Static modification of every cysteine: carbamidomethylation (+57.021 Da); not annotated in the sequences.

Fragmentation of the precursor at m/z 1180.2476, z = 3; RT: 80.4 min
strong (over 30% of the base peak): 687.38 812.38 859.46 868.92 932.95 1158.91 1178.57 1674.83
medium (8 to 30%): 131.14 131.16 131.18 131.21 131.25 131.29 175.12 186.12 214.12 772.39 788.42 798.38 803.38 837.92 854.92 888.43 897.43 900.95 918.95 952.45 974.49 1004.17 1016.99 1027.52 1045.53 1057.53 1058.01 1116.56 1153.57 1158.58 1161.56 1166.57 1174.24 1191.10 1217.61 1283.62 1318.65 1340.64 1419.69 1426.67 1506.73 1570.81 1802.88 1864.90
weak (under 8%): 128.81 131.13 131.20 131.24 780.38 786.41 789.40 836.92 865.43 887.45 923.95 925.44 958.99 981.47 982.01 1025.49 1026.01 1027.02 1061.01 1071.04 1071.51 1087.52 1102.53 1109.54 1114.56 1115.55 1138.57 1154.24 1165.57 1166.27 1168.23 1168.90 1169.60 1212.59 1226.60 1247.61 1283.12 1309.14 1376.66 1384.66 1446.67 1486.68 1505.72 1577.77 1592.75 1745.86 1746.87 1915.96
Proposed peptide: NVLSDSRPAM[+15.9949]APGSSHLGAPASTTTAADATPSGSLAR [99%]
Molecular formula: C145H240N46O55S | Mass error: +2.6 ppm | Intensity explained: 61% | Bond coverage: 23 of 36 | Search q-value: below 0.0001 | Source protein: Coronin-1B (CORO1B, Q9BR76) | Protein positions: 410-446 | Protein's organism: Homo sapiens | Measured neutral mass: 3537.721 Da
Marked peaks: 932.95 -> b19 2+ | 1674.83 -> y18 | 1158.91 -> precursor-CH4SO 3+ | 868.92 -> b17 2+ | 812.38 -> b16 2+ | 859.46 -> y9 | 687.38 -> y7 | 897.43 -> b18 2+ | 1174.24 -> precursor-H2O 3+ | 1802.88 -> y20 | 1045.53 -> y11 | 1506.73 -> y16 | 974.49 -> y10 | 837.92 -> y18 2+ | 1340.64 -> b28 2+ | 1217.61 -> y13 | 1116.56 -> y12 | 1318.65 -> y14 | 1016.99 -> b21 2+ | 1161.56 -> b24 2+ | 772.39 -> b7 | 175.12 -> y1 | 1191.10 -> y26 2+ | 1283.62 -> b27 2+ iso1 | 803.38 -> b16-H2O 2+ | 888.43 -> b18-H2O 2+ | 1426.67 -> b30 2+ | 1027.52 -> y11-H2O | 1419.69 -> y15 | 214.12 -> b2 | 788.42 -> y8 | 1864.90 -> b19 | 186.12 -> a2 | 789.40 -> y17 2+ | 1247.61 -> b26 2+ | 1746.87 -> y19 iso1 | 981.47 -> b20 2+ | 1071.51 -> y34 3+ | 1027.02 -> y22 2+ | 1915.96 -> y21 | 1486.68 -> b15 | 780.38 -> y17-H2O 2+ | 923.95 -> b19-H2O 2+ | 1283.12 -> b27 2+ | 1745.86 -> y19 | 1087.52 -> b10 | 1577.77 -> y17 | 1505.72 -> y32 2+ | 1102.53 -> b23-NH3 2+ | 1226.60 -> y27 2+

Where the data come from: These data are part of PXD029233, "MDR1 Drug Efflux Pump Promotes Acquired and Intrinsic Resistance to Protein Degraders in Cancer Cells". The sample was prepared from Homo sapiens. Conditions of this sample: strain: SUM159; material: cancer cells; resistance: MZ1-resistant; extract: total proteome. The proteins had been digested by trypsin. Ions fragmented via HCD.